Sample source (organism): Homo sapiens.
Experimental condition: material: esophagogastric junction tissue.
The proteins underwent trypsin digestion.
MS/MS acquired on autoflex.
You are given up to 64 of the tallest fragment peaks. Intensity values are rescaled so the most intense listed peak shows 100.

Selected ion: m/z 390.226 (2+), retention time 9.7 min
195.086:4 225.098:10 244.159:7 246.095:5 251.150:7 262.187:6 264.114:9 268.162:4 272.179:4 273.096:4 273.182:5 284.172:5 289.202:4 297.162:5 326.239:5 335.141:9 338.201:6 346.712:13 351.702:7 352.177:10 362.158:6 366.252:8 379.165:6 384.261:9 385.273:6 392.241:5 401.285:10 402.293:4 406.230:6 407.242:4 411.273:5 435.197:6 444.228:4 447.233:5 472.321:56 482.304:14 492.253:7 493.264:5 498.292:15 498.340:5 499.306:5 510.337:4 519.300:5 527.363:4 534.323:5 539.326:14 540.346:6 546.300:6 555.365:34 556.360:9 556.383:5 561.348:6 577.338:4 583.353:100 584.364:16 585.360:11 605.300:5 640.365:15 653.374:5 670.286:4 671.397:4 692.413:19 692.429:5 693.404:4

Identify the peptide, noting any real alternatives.
- SHT[-18.0106]ALLR (probable)

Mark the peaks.
b2	225.098
internal-T[-18.0106]AL	268.162
y6-NH3 2+	338.201
y6 2+	346.712
b4	379.165
y3-NH3	384.261
y3	401.285
y4	472.321
b5	492.253
y5	555.365
y6	692.413

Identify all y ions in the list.
y3, y4, y5 and y6.

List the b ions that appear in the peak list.
b2, b4 and b5.